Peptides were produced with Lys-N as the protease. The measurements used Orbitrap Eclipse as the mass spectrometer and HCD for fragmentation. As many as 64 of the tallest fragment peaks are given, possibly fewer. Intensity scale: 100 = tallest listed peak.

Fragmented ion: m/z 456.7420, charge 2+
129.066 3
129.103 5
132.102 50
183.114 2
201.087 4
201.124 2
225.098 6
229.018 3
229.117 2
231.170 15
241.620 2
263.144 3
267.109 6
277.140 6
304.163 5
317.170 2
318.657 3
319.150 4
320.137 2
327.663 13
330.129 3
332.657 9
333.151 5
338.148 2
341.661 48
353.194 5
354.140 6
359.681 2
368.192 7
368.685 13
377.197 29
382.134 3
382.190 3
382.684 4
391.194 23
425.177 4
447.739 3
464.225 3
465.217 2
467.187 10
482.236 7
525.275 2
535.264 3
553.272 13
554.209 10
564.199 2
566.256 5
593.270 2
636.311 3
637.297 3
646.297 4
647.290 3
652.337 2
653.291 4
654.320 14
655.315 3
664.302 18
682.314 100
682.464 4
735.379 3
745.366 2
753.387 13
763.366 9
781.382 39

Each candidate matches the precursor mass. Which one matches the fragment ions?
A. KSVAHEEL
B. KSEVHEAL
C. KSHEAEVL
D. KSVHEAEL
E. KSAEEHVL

Select C (KSHEAEVL).

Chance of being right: 99%
Ions assigned:
682.314  b6
132.102  y1
341.661  b6^2
781.382  b7
391.194  b7^2
664.302  b6-H2O
231.170  y2
654.320  a6
553.272  b5
753.387  a7
467.187  int(HEAE)
763.366  b7-H2O
332.657  b6-H2O^2
482.236  b4
267.109  int(HE)
354.140  int(SHE)
277.140  b5^2
225.098  int(SH)
333.151  b6-NH3^2
353.194  b3
425.177  int(SHEA)
201.087  int(EA)
382.684  b7-NH3^2
382.190  b7-H2O^2
535.264  b5-H2O
447.739  p-H2O^2
464.225  b4-H2O
330.129  int(EAE)
229.117  int(EV)
241.620  b4^2
320.137  int(HEA-H2O)
338.148  int(HEA)
201.124  int(EV-CO)
525.275  a5